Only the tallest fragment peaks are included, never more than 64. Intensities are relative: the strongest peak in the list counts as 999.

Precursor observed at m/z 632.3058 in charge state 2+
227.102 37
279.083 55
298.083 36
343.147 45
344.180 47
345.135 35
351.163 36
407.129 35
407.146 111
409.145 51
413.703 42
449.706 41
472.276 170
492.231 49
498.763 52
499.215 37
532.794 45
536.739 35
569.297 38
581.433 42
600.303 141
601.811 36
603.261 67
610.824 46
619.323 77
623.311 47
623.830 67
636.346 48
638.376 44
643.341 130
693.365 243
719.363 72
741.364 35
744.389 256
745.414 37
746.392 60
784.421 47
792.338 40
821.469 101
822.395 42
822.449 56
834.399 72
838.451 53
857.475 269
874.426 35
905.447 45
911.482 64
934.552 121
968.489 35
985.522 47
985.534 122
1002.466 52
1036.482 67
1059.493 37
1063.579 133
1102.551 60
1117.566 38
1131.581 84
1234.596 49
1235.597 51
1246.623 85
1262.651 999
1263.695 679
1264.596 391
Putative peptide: M(+15.99)MQLTGNPEVK (55%); alternatively MM(+15.99)QLTGNPEVK (40%)
Localization is not certain.
Taxon: Escherichia coli
Peaks accounted for for the leading candidate:
227.102 37 n/a
279.083 55 b_2
298.083 36 n/a
343.147 45 n/a
344.180 47 n/a
345.135 35 n/a
351.163 36 n/a
407.129 35 n/a
407.146 111 b_3
409.145 51 n/a
413.703 42 n/a
449.706 41 n/a
472.276 170 y_4
492.231 49 n/a
498.763 52 n/a
499.215 37 n/a
532.794 45 n/a
536.739 35 n/a
569.297 38 y_5-NH3
581.433 42 n/a
600.303 141 n/a
601.811 36 n/a
603.261 67 b_5-H2O
610.824 46 n/a
619.323 77 n/a
623.311 47 n/a
623.830 67 n/a
636.346 48 n/a
638.376 44 n/a
643.341 130 y_6
693.365 243 n/a
719.363 72 n/a
741.364 35 n/a
744.389 256 y_7
745.414 37 n/a
746.392 60 n/a
784.421 47 n/a
792.338 40 b_7
821.469 101 n/a
822.395 42 n/a
822.449 56 n/a
834.399 72 n/a
838.451 53 n/a
857.475 269 y_8
874.426 35 n/a
905.447 45 n/a
911.482 64 n/a
934.552 121 n/a
968.489 35 n/a
985.522 47 n/a
985.534 122 y_9
1002.466 52 n/a
1036.482 67 n/a
1059.493 37 n/a
1063.579 133 n/a
1102.551 60 n/a
1117.566 38 n/a
1131.581 84 n/a
1234.596 49 n/a
1235.597 51 n/a
1246.623 85 n/a
1262.651 999 n/a
1263.695 679 n/a
1264.596 391 n/a

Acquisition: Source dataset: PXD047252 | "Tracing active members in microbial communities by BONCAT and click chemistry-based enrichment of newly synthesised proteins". Organisms in this study: Saccharomyces cerevisiae and Escherichia coli str. K-12 substr. W3110. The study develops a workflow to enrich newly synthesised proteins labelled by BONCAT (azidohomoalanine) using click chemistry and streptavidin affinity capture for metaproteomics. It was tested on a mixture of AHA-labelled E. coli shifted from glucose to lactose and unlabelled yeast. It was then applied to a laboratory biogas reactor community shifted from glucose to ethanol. Ball-mill lysis, acetone or methanol/chloroform protein extraction, click-chemistry biotin tagging, enrichment on amino acid-blocked streptavidin beads with DTT elution, FASP tryptic digestion; nanoLC timsTOF Pro in PASEF mode. Proteins were digested with trypsin. Acquisition was done on Bruker Daltonics timsTOF series.